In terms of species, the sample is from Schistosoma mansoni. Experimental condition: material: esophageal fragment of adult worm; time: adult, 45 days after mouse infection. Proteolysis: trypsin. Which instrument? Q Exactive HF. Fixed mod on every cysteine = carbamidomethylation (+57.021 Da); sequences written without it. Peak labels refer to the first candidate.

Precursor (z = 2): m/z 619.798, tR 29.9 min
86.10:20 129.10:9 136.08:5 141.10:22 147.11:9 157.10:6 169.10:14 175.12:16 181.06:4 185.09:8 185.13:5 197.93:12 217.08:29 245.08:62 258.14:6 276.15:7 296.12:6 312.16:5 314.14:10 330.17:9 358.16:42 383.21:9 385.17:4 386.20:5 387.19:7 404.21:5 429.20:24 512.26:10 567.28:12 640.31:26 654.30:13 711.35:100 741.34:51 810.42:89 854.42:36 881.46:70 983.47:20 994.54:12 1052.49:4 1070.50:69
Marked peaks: 147.11 y1, 276.15 y2, 404.21 y3, 567.28 y4, 654.30 y5, 741.34 y6, 854.42 y7, 983.47 y8, 1070.50 y9, 169.10 b2, 385.17 b4, 129.10 y1-H2O, 258.14 y2-H2O, 386.20 y3-H2O, 387.19 y3-NH3, 1052.49 y9-H2O, 141.10 a2, 296.12 int PSE-H2O, 312.16 int SEL-H2O, 314.14 int PSE, 330.17 int SEL, 86.10 immonium L/I, 136.08 immonium Y
ID: APSELSSYQEK - firm
Modifications: none
Formula: C53H83N13O21
Intensity explained: 40%
Cleavages seen: 9 of 10
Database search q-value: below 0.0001
Protein match: Proteasome subunit alpha type (A0A5K4F0M9)
Taxon: Schistosoma mansoni
Order taken from the database: A1-P2
Probable co-eluting peptide: DELAVAQEAHR (2+, m/z 619.81): 175.12 y1, 245.08 b2, 358.16 b3, 383.21 y3, 429.20 b4, 512.26 y4, 640.31 y5, 711.35 y6, 810.42 y7, 881.46 y8, 994.54 y9